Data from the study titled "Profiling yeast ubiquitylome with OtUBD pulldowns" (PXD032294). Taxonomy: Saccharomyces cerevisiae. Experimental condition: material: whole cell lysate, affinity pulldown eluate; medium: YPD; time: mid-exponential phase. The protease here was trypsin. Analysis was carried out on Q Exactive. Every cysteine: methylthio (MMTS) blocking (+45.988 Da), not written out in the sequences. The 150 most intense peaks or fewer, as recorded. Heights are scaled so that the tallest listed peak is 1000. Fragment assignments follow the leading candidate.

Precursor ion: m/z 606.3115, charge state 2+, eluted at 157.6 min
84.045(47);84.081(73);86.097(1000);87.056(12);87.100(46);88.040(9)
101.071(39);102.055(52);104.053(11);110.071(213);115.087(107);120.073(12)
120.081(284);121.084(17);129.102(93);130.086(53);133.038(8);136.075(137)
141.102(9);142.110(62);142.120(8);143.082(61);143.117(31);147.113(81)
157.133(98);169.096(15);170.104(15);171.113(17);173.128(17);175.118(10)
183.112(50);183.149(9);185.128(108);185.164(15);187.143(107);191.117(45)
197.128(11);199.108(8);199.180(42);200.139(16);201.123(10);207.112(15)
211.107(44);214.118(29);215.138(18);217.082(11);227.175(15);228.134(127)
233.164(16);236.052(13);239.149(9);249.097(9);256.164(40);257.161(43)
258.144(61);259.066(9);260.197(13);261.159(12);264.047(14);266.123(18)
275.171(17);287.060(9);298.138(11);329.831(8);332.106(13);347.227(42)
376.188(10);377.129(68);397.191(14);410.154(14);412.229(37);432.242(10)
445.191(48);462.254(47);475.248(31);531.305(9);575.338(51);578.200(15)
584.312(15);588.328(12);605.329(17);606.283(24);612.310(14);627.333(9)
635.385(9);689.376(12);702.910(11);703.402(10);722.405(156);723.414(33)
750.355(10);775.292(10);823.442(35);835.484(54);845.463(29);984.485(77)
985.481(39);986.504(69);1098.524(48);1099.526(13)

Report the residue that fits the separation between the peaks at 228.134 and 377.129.
With a residue mass of 148.997, cysteine (C) with methylthio (MMTS) blocking matches the gap of 148.995.

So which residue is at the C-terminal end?
Lysine (K)

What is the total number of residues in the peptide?
10 amino acid residues.

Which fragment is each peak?
147.113 y1, 260.197 y2, 347.227 y3, 462.254 y4, 575.338 y5, 722.405 y6, 835.484 y7, 984.485 y8, 1098.524 y9, 228.134 b2, 377.129 b3, 129.102 y1-18, 130.086 y1-17, 211.107 b2-17, 200.139 a2, 173.128 int SL-28, 183.112 int SL-18, 201.123 int SL, 233.164 int IF-28, 236.052 int NC-28, 261.159 int IF, 264.047 int NC, 376.188 int FLD, 410.154 int CIF, 84.081 immonium K-17, 86.097 immonium L/I, 87.056 immonium N, 88.040 immonium D, 120.081 immonium F, 87.100 immonium L/I iso1, 121.084 immonium F iso1, 723.414 y6 iso1, 985.481 y8 iso1, 1099.526 y9 iso1

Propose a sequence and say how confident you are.
1. INCIFLDSLK 0.99

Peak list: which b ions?
b2 and b3.

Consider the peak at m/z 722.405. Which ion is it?
At m/z 722.405 the ion is y6, which denotes the last 6 residues (FLDSLK), charge 1+.

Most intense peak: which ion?
The ion at m/z 86.097 is immonium L/I, corresponding to the immonium ion of leucine or isoleucine.

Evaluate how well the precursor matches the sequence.
The m/z should be 606.3118 in theory, so the error is -0.5 ppm.